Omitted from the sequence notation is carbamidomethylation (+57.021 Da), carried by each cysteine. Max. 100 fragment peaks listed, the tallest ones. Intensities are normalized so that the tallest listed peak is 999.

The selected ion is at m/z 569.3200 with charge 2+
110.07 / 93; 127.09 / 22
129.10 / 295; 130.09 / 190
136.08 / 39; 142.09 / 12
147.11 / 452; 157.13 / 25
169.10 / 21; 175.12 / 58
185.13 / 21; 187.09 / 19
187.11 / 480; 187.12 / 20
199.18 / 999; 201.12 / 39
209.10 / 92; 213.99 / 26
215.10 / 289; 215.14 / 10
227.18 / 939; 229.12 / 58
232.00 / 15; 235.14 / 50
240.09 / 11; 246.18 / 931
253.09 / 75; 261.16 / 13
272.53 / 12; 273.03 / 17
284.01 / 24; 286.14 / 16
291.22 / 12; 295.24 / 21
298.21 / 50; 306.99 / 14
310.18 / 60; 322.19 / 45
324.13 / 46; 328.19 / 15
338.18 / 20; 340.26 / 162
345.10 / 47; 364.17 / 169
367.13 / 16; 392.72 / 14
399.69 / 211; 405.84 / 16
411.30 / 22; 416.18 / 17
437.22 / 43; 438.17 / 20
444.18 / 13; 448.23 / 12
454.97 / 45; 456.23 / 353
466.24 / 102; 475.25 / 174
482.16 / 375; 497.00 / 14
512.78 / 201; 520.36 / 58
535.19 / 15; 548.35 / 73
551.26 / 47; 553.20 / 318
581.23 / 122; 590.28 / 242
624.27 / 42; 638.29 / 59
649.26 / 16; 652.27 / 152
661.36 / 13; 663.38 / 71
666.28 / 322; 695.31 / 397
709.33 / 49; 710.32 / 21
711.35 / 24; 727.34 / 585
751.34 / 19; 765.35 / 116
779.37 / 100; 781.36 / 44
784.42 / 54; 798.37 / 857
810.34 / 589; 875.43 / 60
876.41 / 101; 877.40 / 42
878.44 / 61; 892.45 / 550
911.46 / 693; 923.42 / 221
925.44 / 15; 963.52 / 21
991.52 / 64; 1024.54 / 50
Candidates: {"LLIAHDNDVK": "90%"}
Modifications: none | Calculated mass: 1136.6190 Da | Precursor error: +5.7 ppm | Intensity explained: 73% | Backbone bonds with an ion: 8 of 9 | Taxon: Homo sapiens | Neutral mass: 1136.625 Da | Residues the ladder does not order: N7-D8
Annotation: 199.18 = a2, 227.18 = b2, 246.18 = y2, 798.37 = y7, 911.46 = y8, 727.34 = y6, 892.45 = b8, 187.11 = internal DV-CO, 147.11 = y1, 482.16 = internal HDND, 456.23 = y8 2+, 129.10 = y1-H2O, 215.10 = internal DV, 590.28 = y5, 399.69 = y7 2+, 512.78 = y9 2+, 130.09 = y1-NH3, 475.25 = y4, 364.17 = y6 2+, 340.26 = b3, 110.07 = imm H, 209.10 = internal AH, 253.09 = internal HD, 548.35 = b5, 663.38 = b6, 991.52 = b9, 875.43 = b8-NH3, 520.36 = a5, 1024.54 = y9, 298.21 = internal LIA, 709.33 = y6-H2O, 345.10 = internal DND, 324.13 = internal AHD, 322.19 = internal IAH, 437.22 = internal IAHD, 157.13 = internal IA-CO, 411.30 = b4, 185.13 = internal IA, 438.17 = internal AHDN, 367.13 = internal HDN, 444.18 = internal DNDV

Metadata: Organism: Homo sapiens. Enzyme: trypsin. How were the ions fragmented? By HCD.